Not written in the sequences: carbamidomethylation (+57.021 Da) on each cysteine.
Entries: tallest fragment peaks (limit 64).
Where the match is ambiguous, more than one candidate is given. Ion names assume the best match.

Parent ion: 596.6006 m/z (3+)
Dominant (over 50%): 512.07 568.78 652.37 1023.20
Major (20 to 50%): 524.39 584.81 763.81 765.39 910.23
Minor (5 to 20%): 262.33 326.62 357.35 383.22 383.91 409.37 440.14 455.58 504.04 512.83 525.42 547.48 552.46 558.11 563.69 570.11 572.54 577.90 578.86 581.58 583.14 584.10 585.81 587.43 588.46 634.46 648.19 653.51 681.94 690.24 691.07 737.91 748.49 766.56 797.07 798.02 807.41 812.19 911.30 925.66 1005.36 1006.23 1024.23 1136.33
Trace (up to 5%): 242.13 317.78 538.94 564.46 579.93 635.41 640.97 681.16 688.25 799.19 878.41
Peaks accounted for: 262.33 = y2, 383.22 = y6^2, 409.37 = y3, 455.58 = b7^2, 512.07 = b8^2, 524.39 = y4, 525.42 = y4 13C, 568.78 = b9^2, 652.37 = y5, 653.51 = y5 13C, 690.24 = b11^2, 748.49 = y6-17, 763.81 = b12^2, 765.39 = y6, 797.07 = b6, 807.41 = b13^2, 878.41 = y7, 910.23 = b7, 911.30 = b7 13C, 1023.20 = b8, 1024.23 = b8 13C, 1136.33 = b9
What it could be: {"QQS[Phospho]EEDLLLQDFSR": "near certain"}
Modified residues: phosphorylation on S3
Mass error: +1.4 ppm
Bond coverage: 8 of 13
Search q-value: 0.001
Protein match: Translocon-associated protein subunit gamma (Ssr3, Q9DCF9)
Observed mass: 1786.780 Da

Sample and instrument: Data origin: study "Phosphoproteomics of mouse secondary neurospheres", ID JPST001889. Sample from Mus musculus. Proteolytic enzyme: trypsin. What were the spectra measured on? LTQ Orbitrap. Fragments were measured at unit resolution, so match them within 0.5 m/z.